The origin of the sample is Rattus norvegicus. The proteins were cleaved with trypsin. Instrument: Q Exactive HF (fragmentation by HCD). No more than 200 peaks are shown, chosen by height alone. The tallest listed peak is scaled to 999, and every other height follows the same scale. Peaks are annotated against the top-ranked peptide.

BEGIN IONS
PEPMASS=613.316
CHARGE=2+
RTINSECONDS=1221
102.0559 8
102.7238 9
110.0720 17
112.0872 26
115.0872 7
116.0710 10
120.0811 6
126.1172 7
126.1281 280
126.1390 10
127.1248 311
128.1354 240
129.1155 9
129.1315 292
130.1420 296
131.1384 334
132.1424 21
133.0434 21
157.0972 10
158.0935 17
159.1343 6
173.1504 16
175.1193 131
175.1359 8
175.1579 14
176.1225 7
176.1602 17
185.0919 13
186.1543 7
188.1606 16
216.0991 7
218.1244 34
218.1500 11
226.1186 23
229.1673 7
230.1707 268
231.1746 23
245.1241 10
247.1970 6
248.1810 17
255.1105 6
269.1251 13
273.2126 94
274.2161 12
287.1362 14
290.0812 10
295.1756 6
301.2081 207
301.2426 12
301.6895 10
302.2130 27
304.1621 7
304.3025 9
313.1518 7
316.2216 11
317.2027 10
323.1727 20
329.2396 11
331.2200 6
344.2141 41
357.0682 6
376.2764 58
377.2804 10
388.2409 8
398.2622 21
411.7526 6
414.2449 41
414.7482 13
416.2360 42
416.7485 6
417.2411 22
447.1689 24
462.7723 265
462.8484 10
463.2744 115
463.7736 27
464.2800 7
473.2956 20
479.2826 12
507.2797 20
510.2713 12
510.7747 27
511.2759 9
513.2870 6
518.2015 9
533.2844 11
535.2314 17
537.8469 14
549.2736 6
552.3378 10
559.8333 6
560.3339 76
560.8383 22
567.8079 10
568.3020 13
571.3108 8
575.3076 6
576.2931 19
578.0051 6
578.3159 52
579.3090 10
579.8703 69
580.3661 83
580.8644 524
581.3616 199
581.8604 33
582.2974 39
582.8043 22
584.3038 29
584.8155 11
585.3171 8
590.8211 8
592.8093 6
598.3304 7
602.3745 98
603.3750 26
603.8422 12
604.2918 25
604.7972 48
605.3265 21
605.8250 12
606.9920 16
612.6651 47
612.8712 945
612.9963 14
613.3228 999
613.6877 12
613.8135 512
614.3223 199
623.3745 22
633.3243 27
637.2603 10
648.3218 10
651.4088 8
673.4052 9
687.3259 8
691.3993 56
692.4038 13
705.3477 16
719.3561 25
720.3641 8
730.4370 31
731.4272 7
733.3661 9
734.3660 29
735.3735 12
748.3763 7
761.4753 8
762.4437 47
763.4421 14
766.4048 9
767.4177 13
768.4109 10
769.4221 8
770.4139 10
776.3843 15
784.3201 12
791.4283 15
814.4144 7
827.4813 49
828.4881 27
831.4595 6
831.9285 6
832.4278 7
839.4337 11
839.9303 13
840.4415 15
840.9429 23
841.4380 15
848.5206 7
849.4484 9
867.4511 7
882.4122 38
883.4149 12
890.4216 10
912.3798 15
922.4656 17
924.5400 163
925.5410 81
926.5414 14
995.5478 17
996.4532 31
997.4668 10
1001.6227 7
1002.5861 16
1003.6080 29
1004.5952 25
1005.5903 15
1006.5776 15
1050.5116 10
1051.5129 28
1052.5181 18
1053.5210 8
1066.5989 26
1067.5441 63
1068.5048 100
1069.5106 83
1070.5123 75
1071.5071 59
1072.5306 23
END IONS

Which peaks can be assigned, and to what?
y1 +R 175.12 | y2 +E 304.16 | y4 +AC[Carbamidomethyl] 535.23 | y5 +I 648.32 | y6 +A 719.36 | y7 +Y 882.41 | b1 +[TMT6plex]-N 344.21 | b2 +Y 507.28 | b3 +A 578.32 | b4 +I 691.40 | b5 +A 762.44 | b6 +C[Carbamidomethyl] 922.47 | b7 +E 1051.51 | y1-NH3 158.09 | y2-NH3 287.14 | y3-NH3 447.17 | y4-NH3 518.20 | a1 316.22 | a2 479.28 | parent-NH3^2 604.80 | imm(E) 102.06 | imm(R-NH3) 112.09 | imm(R) 129.12 | imm(C(cam)) 133.04 | tag ion 230.17 | reporter ion 126.12 | reporter ion 126.13 | reporter ion 127.12 | reporter ion 128.14 | reporter ion 129.13 | reporter ion 130.14 | reporter ion 131.14 | reporter ion M+1 132.14 | y1 M+1 176.12 | tag ion M+1 231.17 | b4 M+1 692.40 | y6 M+1 720.36 | b5 M+1 763.44 | y7 M+1 883.41 | b7 M+1 1052.52 | b7 M+2 1053.52

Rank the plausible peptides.
  [TMT6plex]-NYAIAC[Carbamidomethyl]ER: very high

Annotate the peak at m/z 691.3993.
It is b4 at m/z 691.3993: the first 4 residues (NYAI), charge 1+.

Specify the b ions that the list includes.
b1, b2, b3, b4, b5, b6 and b7.

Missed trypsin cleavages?
Missed sites: 0.

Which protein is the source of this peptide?
Transmembrane protein 260 (Tmem260, A0A8I6AHR0), residues 638 to 645; number of other genes with the same peptide: 1.